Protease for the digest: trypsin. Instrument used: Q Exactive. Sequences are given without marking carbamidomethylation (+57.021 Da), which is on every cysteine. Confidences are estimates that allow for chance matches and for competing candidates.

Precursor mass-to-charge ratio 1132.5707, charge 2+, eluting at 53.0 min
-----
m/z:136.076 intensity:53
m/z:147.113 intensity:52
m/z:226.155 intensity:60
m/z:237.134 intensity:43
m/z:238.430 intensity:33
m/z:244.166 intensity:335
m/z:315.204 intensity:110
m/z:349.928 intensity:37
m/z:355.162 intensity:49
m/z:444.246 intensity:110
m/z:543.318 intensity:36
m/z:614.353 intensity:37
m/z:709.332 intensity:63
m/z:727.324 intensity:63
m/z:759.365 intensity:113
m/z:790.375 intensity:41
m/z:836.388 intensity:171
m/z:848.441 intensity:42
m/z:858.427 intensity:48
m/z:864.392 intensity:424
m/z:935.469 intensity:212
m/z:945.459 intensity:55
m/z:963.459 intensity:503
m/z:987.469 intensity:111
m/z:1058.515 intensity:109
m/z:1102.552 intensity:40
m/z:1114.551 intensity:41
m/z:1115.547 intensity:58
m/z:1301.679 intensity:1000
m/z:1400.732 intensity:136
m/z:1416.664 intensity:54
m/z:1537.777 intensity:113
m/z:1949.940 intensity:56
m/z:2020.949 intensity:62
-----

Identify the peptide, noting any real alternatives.
LYTEGYHVPAGEVYAAVEAPK
ID confidence: very high

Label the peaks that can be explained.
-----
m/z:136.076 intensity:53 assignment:Y immonium
m/z:147.113 intensity:52 assignment:y1
m/z:226.155 intensity:60 assignment:y2-H2O
m/z:237.134 intensity:43 assignment:int(HV)
m/z:238.430 intensity:33 assignment:n/a
m/z:244.166 intensity:335 assignment:y2
m/z:315.204 intensity:110 assignment:y3
m/z:349.928 intensity:37 assignment:n/a
m/z:355.162 intensity:49 assignment:int(PAGE)
m/z:444.246 intensity:110 assignment:y4
m/z:543.318 intensity:36 assignment:y5
m/z:614.353 intensity:37 assignment:y6
m/z:709.332 intensity:63 assignment:b6-H2O
m/z:727.324 intensity:63 assignment:b6
m/z:759.365 intensity:113 assignment:n/a
m/z:790.375 intensity:41 assignment:b14²⁺
m/z:836.388 intensity:171 assignment:n/a
m/z:848.441 intensity:42 assignment:y8
m/z:858.427 intensity:48 assignment:n/a
m/z:864.392 intensity:424 assignment:b7
m/z:935.469 intensity:212 assignment:y18-NH3²⁺
m/z:945.459 intensity:55 assignment:b8-H2O
m/z:963.459 intensity:503 assignment:b8
m/z:987.469 intensity:111 assignment:n/a
m/z:1058.515 intensity:109 assignment:n/a
m/z:1102.552 intensity:40 assignment:n/a
m/z:1114.551 intensity:41 assignment:n/a
m/z:1115.547 intensity:58 assignment:n/a
m/z:1301.679 intensity:1000 assignment:y13
m/z:1400.732 intensity:136 assignment:y14
m/z:1416.664 intensity:54 assignment:b13
m/z:1537.777 intensity:113 assignment:y15
m/z:1949.940 intensity:56 assignment:b18
m/z:2020.949 intensity:62 assignment:b19
-----

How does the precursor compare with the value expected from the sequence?
Compared with the calculated m/z (1132.5653), the error amounts to +4.7 ppm.